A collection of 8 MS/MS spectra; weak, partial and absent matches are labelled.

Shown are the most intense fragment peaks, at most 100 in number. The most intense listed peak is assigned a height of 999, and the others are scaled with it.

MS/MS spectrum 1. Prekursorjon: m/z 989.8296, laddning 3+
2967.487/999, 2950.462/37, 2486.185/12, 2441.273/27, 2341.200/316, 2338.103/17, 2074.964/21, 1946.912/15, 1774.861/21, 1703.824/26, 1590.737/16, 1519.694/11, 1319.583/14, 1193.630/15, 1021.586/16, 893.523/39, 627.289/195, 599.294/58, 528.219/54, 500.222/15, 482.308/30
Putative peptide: unassigned

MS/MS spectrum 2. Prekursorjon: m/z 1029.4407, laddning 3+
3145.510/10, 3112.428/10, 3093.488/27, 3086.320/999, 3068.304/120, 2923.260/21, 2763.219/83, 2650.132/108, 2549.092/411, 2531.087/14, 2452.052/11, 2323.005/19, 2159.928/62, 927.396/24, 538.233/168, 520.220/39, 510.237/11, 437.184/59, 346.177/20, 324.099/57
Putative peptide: YC(cam)LTPEYPELGEPAHN(deam)HHAHN(deam)YYNSA (very low); YC(cam)LTPEYPELGEPAHNHHAHN(deam)YYN(deam)SA (very low); YC(cam)LTPEYPELGEPAHN(deam)HHAHNYYN(deam)SA (very low)
Ion assignments under the best match: 324.099 is b2, 437.184 is b3, 510.237 is a4, 520.220 is b4-H2O, 538.233 is b4, 927.396 is b7, 2159.928 is y19, 2323.005 is y20, 2452.052 is y21, 2531.087 is y22-H2O, 2549.092 is y22, 2650.132 is y23, 2763.219 is y24, 2923.260 is y25, 3086.320 is precursor

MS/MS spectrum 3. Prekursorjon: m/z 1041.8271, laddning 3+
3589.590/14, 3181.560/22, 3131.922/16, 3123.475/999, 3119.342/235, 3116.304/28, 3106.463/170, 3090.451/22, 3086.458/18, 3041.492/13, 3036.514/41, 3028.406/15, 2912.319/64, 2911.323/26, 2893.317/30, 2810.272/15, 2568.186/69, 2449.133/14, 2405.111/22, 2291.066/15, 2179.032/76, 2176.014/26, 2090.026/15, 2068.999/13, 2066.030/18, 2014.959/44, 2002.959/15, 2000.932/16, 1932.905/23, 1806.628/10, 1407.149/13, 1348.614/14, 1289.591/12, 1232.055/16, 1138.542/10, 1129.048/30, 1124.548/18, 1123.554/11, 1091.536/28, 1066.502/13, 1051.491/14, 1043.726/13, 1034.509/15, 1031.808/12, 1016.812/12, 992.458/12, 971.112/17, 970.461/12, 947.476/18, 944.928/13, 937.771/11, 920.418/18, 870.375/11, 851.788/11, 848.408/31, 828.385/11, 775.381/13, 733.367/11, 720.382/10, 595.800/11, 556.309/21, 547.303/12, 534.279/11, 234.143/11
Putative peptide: VITNQYNNPAGLYSSENISNFNNALESK and a sodium ion in place of a proton (+21.982 Da), position not fixed by the fragments (low)
Ion assignments: 234.143 is y2, 547.303 is y5, 556.309 is b5, 775.381 is y7, 947.476 is b8, 971.112 is y26+++, 1123.554 is y10, 1348.614 is y24++, 2000.932 is b18, 2291.066 is y21, 2405.111 is y22, 2568.186 is y23, 2810.272 is y25, 2893.317 is y26-H2O, 2911.323 is y26, 2912.319 is y26 iso1, 3123.475 is precursor

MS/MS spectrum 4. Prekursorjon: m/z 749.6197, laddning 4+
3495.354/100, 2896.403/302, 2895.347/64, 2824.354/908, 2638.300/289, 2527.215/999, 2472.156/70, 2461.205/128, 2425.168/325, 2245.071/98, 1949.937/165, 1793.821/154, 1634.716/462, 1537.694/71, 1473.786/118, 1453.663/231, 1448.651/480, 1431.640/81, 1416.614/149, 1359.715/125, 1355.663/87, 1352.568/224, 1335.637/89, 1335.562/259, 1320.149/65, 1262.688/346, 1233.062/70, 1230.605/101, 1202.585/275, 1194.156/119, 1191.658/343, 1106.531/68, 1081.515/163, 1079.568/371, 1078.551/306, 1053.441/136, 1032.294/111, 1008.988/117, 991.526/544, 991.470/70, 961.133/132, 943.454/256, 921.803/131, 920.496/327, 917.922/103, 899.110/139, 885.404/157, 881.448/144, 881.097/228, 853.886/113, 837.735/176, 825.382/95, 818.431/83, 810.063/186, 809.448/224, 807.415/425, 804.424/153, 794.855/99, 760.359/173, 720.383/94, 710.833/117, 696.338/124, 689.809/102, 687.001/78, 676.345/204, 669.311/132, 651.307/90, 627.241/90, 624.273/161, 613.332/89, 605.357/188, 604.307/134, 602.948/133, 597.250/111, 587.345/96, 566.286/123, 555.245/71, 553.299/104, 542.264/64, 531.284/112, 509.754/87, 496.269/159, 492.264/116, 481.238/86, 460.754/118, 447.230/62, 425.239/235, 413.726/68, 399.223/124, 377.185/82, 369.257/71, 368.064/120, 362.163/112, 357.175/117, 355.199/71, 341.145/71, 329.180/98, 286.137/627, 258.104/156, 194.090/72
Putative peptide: VADALTN(-nh3)AVAHVDDM(ox)PNALSALSDLHAHK (low); VADALTN(-nh3)AVAH(ox)VDDMPNALSALSDLHAHK (very low)
Ion assignments under the best match: 286.137 is b3, 329.180 is a4, 357.175 is b4, 460.754 is y8++, 492.264 is y4, 496.269 is y9++, 553.299 is b6-H2O, 605.357 is y5, 651.307 is b7-NH3, 696.338 is y19+++, 720.383 is y6, 807.415 is y7, 881.097 is b26+++, 920.496 is y8, 991.526 is y9, 1078.551 is y10, 1191.658 is y11, 1262.688 is y12, 1320.149 is y25++, 1355.663 is y26++, 1359.715 is y13-NH3, 1473.786 is y14, 1949.937 is y18, 2425.168 is y23, 2896.403 is y28

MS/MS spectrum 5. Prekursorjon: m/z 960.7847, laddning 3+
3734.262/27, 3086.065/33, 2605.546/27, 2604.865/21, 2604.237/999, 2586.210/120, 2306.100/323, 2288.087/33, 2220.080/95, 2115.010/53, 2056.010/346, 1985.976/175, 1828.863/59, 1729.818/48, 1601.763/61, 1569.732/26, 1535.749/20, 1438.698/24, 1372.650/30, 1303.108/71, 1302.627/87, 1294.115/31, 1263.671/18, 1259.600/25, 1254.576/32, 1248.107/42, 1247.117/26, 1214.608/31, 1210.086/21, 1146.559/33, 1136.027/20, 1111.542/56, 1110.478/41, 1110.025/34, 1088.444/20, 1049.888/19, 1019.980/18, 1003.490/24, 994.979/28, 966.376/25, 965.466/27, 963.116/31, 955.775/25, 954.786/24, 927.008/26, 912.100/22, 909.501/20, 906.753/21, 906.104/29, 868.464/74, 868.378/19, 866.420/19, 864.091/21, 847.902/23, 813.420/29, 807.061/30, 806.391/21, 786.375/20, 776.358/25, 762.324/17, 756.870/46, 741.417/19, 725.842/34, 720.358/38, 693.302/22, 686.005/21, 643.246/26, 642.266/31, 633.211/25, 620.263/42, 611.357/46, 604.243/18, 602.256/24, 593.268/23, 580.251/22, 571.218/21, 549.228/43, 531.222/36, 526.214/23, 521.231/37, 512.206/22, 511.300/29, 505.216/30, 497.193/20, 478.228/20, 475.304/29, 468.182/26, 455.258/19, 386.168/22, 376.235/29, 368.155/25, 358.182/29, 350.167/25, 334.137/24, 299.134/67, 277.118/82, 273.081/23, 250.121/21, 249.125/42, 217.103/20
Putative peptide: FEP(ox)GQSYAGVVQYSHSQMQEHVSLR (low)
Ion assignments: 249.125 is a2, 277.118 is b2, 299.134 is P(ox)GQ internal, 386.168 is P(ox)GQS internal, 478.228 is VQYS internal, 611.357 is y5, 868.378 is b16-H2O++, 868.464 is y7, 954.786 is precursor-H2O+++, 1019.980 is y18-NH3++, 1110.025 is y19++, 1214.608 is y10, 1294.115 is y23-NH3++, 1302.627 is y23++, 1438.698 is y12, 1601.763 is y13, 1729.818 is y14, 1828.863 is y15, 2056.010 is y18, 2288.087 is y20-H2O, 2306.100 is y20, 2586.210 is y23-H2O, 2604.237 is y23

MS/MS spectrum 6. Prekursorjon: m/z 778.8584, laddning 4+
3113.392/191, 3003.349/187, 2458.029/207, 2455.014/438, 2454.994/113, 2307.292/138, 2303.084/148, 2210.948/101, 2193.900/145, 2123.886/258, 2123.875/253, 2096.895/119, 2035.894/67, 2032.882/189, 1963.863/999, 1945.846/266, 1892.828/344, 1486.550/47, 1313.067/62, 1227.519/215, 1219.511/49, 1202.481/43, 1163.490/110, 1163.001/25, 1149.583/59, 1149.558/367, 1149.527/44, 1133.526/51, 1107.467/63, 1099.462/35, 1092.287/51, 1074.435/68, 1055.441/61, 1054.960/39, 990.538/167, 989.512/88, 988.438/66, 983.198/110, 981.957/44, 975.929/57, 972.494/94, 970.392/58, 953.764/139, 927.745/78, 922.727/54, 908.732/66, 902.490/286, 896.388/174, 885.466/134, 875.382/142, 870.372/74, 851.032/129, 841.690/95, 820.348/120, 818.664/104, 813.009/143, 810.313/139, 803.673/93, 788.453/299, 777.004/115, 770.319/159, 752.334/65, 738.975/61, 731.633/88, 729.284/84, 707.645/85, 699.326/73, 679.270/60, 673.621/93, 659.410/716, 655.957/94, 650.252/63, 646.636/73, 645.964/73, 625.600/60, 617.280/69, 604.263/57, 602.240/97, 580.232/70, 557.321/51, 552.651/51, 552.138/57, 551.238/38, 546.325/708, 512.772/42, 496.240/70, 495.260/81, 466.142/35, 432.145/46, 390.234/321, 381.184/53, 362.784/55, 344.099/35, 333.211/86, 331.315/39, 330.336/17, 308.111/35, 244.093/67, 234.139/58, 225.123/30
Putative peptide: SGNC(cam)YLDIRPRGDN(deam)GDTAC(cam)SNEIGVGVSK (moderate)
Ion assignments: 244.093 is NE internal, 333.211 is y3, 390.234 is y4, 495.260 is y10++, 546.325 is y6, 659.410 is y7, 788.453 is y8, 810.313 is b7, 818.664 is b22+++, 875.382 is b24+++, 885.466 is y9-NH3, 896.388 is b16++, 902.490 is y9, 972.494 is y10-NH3, 989.512 is y10, 1149.558 is y11, 1163.001 is b21++, 1227.519 is b22++, 1892.828 is b17, 1945.846 is b18-H2O, 1963.863 is b18, 2123.886 is b19, 2193.900 is b20-NH3, 2210.948 is b20, 2303.084 is y22

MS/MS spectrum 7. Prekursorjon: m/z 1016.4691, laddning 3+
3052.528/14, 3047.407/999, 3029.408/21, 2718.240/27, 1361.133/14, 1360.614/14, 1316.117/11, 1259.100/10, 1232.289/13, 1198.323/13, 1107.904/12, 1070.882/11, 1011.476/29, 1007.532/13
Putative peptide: TN(deam)ISDEESEQATEMLVHNAQNLMQSVK (very low); TNISDEESEQATEMLVHNAQN(deam)LMQSVK (very low); TNISDEESEQATEMLVHN(deam)AQNLMQSVK (very low)
Ion assignments under the best match: 1316.117 is y23++, 2718.240 is y24, 3047.407 is precursor

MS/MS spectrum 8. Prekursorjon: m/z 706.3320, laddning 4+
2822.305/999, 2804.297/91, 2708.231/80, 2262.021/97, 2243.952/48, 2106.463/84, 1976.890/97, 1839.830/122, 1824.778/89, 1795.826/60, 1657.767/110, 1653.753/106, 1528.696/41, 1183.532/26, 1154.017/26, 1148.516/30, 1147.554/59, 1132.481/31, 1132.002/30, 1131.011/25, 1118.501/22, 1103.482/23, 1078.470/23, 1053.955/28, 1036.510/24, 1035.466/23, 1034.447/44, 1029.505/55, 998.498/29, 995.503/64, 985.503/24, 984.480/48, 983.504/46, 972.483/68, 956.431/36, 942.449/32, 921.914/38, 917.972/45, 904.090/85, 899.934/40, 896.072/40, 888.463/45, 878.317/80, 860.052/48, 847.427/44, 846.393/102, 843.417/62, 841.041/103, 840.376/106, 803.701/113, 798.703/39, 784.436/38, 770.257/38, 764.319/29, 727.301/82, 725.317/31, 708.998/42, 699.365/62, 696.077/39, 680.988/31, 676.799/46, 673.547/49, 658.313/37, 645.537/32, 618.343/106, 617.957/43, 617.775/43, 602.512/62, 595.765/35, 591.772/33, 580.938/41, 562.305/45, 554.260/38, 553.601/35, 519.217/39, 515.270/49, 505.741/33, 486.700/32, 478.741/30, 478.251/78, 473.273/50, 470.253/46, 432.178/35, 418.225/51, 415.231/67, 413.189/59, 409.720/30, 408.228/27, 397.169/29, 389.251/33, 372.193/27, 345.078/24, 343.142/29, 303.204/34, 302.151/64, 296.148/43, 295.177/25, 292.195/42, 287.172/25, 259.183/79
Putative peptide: (+26)-LFQFHFHWGSTNEHGSEHTVDGVK (high)
Ion assignments: 259.183 is a2, 287.172 is b2, 303.204 is y3, 415.231 is b3, 418.225 is y4, 505.741 is y10-H2O++, 562.305 is b4, 617.957 is b15+++, 618.343 is y6, 699.365 is b5, 983.504 is b7, 1034.447 is b17++, 1053.955 is y19-NH3++, 1131.011 is y20++, 1147.554 is y11-H2O, 1148.516 is y11-NH3, 1528.696 is b12, 1653.753 is y16, 1657.767 is b13, 1839.830 is y17, 1976.890 is y18, 2243.952 is y20-NH3, 2822.305 is precursor

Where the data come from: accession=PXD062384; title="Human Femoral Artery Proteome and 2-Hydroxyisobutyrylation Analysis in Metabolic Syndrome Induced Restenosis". Taxonomy: Homo sapiens. Cleaved with trypsin. Acquisition was done on timsTOF Pro. The software merged each recognised isotope cluster into one peak at charge 1.